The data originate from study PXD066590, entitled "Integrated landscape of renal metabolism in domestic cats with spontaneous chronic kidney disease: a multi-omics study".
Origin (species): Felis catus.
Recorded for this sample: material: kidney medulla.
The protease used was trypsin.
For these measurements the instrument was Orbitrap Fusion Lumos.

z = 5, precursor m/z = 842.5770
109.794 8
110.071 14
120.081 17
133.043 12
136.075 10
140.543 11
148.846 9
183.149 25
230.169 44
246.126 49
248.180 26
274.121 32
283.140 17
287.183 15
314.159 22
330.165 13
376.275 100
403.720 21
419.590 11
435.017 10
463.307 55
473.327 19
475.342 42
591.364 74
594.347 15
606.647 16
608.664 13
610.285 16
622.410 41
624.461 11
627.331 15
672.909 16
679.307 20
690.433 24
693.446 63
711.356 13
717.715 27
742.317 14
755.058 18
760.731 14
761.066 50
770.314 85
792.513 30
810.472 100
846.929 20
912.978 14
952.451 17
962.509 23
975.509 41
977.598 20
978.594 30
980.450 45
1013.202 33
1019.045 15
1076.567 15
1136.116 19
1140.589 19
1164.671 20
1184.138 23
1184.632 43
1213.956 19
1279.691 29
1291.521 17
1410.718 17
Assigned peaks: 376.275 -> y1 +K[TMT6plex] | 463.307 -> y2 +S | 591.364 -> y3 +Q | 690.433 -> y4 +V | 610.285 -> b3 +[TMT6plex]-YGC[Carbamidomethyl] | 770.314 -> b4 +C[Carbamidomethyl] | 980.450 -> b6 +PI | 1136.116 -> b26³⁺ | 287.183 -> y3-H2O²⁺ | 742.317 -> a4 | 952.451 -> a6 | 283.140 -> int PNA | 110.071 -> imm(H) | 133.043 -> imm(C(cam)) | 136.075 -> imm(Y) | 230.169 -> whole tag
Plausible peptides:
1. [TMT6plex]-YGC[Carbamidomethyl]C[Carbamidomethyl]PIPNAVC[Carbamidomethyl]C[Carbamidomethyl]SDHLHC[Carbamidomethyl]C[Carbamidomethyl]PQDTVC[Carbamidomethyl]DLVQSK[TMT6plex] (prob. 0.90)
Chemical formula: C167[13C]8H276N48[15N]2O56S7
Monoisotopic mass: 4207.8540 Da
Explained intensity: 32%
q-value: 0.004
Protein's organism: Felis catus